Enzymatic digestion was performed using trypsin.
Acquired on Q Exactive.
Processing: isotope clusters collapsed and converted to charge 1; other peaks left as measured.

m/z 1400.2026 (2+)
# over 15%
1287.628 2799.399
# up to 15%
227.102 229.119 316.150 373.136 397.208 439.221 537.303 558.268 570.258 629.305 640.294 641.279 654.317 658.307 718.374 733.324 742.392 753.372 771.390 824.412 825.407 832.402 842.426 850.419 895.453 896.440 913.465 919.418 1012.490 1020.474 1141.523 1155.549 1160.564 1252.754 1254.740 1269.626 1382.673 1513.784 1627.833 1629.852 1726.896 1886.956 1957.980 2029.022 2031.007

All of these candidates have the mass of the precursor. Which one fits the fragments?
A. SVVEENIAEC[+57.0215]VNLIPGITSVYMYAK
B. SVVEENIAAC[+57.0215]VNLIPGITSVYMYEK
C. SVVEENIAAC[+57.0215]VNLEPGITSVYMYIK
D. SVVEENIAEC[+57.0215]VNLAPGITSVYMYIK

(B)
Looking at matched b and y ions, we get 5 for A, 17 for B, 10 for C and 5 for D.

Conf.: near certain, 98%
Matched peaks: 229.119 (internal VE); 373.136 (internal EEN); 397.208 (b4-H2O); 439.221 (y3); 570.258 (y4); 640.294 (b6-H2O); 641.279 (b6-NH3); 658.307 (b6); 733.324 (y5); 753.372 (b7-H2O); 771.390 (b7); 824.412 (b8-H2O); 825.407 (b8-NH3); 832.402 (y6); 842.426 (b8); 895.453 (b9-H2O); 896.440 (b9-NH3); 913.465 (b9); 919.418 (y7); 1020.474 (y8); 1155.549 (b11-NH3); 1269.626 (y11-H2O); 1287.628 (y11); 1382.673 (b13-NH3); 1513.784 (y13); 1627.833 (y14); 1726.896 (y15); 1886.956 (y16); 1957.980 (y17); 2029.022 (y18); 2799.399 (precursor)